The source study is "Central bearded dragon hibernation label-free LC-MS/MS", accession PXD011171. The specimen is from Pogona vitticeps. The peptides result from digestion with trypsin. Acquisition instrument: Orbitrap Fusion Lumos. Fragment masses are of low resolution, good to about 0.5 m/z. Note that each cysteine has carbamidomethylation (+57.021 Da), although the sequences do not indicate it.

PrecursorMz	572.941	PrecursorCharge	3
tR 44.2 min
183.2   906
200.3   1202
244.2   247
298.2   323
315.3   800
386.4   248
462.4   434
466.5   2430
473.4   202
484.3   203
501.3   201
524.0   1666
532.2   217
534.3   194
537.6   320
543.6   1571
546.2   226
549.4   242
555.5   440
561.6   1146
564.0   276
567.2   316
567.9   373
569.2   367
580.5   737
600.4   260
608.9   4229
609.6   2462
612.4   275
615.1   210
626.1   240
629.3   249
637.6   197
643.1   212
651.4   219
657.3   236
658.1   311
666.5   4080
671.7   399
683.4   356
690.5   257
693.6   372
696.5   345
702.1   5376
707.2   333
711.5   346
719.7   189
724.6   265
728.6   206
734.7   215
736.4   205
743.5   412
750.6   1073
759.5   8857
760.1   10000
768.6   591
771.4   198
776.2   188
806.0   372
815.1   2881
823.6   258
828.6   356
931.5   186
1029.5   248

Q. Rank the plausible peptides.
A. AQDADGLDCAAGAIRGR
Estimated confidence: confident

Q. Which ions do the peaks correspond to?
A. b2-NH3 at 183.2, b2 at 200.3, b3 at 315.3, y9++ at 466.5, y10++ at 524.0, y16-H2O+++ at 543.6, y5-NH3 at 555.5, y11++ at 580.5, b13++ or y12++ at 608.9, y13++ at 666.5, y14++ at 702.1, b15++ at 743.5, y15-H2O++ at 750.6, y15++ at 759.5, y16++ at 823.6, y9 at 931.5

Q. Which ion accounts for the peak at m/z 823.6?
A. You are looking at y16++ at m/z 823.6, which corresponds to the last 16 residues (QDADGLDCAAGAIRGR), charge 2+.

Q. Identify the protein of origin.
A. Catenin alpha-3 isoform X1 (CTNNA3, A0ABM5G0V6), residues 528 to 544.

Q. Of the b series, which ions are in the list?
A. b2, b3 and b15.

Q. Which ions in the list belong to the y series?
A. y9, y10, y11, y13, y14, y15 and y16.